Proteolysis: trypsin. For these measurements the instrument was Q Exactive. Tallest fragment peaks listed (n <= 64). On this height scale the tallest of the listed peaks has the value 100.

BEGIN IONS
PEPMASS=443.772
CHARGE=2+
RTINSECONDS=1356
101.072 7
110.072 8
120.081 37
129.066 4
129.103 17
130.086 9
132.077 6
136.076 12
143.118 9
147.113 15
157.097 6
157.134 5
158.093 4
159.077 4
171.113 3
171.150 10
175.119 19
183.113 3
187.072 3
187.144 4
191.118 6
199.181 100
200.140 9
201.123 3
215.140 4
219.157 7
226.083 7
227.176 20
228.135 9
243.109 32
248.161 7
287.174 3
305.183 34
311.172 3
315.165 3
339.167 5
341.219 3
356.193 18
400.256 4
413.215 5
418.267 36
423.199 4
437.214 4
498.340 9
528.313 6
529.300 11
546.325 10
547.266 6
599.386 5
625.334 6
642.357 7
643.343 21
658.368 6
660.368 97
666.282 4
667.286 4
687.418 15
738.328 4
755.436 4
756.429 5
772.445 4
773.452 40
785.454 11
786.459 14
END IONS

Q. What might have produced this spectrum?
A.
  LLNQLGTK (prob. 99%)

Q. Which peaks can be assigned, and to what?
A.
147.113,y1
248.161,y2
305.183,y3
418.267,y4
546.325,y5
660.368,y6
773.452,y7
227.176,b2
341.219,b3
129.103,y1-H2O
130.086,y1-NH3
287.174,y3-H2O
400.256,y4-H2O
201.123,y4-NH3(2+)
528.313,y5-H2O
529.300,y5-NH3
642.357,y6-H2O
643.343,y6-NH3
755.436,y7-H2O
756.429,y7-NH3
199.181,a2
143.118,int. LG-CO
159.077,int. GT
171.113,int. LG
200.140,int. LN-CO
228.135,int. LN
243.109,int. NQ
356.193,int. LNQ
413.215,int. NQLG
101.072,immonium Q

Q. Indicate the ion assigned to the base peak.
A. The peak at m/z 199.181 comes from a2, that is, the first 2 residues (LL), charge 1+, minus CO.

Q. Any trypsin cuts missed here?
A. The peptide contains none.